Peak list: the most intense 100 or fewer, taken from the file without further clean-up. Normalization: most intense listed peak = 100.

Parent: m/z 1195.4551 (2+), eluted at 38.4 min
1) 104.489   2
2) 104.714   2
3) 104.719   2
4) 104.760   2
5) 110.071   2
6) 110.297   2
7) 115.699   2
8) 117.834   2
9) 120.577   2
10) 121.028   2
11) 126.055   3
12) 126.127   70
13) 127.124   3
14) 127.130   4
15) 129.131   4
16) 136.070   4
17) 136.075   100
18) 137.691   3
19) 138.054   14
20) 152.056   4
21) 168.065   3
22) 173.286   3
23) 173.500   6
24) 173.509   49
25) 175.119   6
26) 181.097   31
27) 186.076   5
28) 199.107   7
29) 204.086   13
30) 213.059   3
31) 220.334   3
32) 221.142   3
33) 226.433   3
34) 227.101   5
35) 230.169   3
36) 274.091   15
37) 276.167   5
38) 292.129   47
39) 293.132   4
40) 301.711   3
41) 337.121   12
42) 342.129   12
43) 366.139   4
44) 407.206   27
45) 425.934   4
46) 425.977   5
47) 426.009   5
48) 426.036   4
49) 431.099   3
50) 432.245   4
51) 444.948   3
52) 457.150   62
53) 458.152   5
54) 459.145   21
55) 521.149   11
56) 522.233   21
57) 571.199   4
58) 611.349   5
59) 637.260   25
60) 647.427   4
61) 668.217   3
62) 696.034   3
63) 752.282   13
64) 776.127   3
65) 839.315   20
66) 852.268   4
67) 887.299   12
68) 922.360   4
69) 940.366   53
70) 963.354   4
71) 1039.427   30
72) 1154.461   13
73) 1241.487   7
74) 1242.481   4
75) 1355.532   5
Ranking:
1) (ac)-MYQPEDDNNSDVTSDDDMTR (confidence 0.99)
Formula: C93H140N26O44S2
Precursor mass error: -0.1 ppm
Explained intensity: 61%
Bond coverage: 14 of 19
Identified fragments:
| m/z | ion |
|---|---|
| 136.08 | immonium Y |
| 126.13 | tag reporter |
| 940.37 | y8 |
| 292.13 | int YQ |
| 1039.43 | y9 |
| 407.21 | y3 |
| 637.26 | y5 |
| 522.23 | y4 |
| 459.15 | int DDNN |
| 839.32 | y7 |
| 752.28 | y6 |
| 1154.46 | y10 |
| 337.12 | b2 |
| 342.13 | int PED |
| 1241.49 | y11 |
| 199.11 | int PE-CO |
| 175.12 | y1 |
| 227.10 | int PE |
| 1355.53 | y12 |
| 276.17 | y2 |
| 571.20 | int PEDDN |
| 127.13 | tag reporter |
| 963.35 | y17²⁺ |
| 922.36 | y8-H2O |
| 129.13 | tag reporter |
| 293.13 | int YQ+i |
| 1242.48 | y11+i |
| 127.12 | tag reporter |

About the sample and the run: Sample organism: Homo sapiens. Phosphoproteomic comparison of non-functioning pituitary neuroendocrine tumours grouped as non-invasive/non-recurrent, invasive and recurrent, aiming to find phosphorylation markers of recurrence after surgery. Tumour lysates were pooled per subgroup, TMT 4-plex labelled, combined, fractionated into 12 fractions and each fraction run in duplicate. Sample details: material: pituitary tumour tissue; clinical group: non-functioning pituitary tumour; extract: TiO2 phosphopeptide enrichment; tmt channels: non-invasive/non-recurrent (126), invasive (127, 129), recurrent (130); fraction: bRPLC fraction 3. Digestion protease: trypsin. The measurements used LTQ Orbitrap as the mass spectrometer and HCD for fragmentation.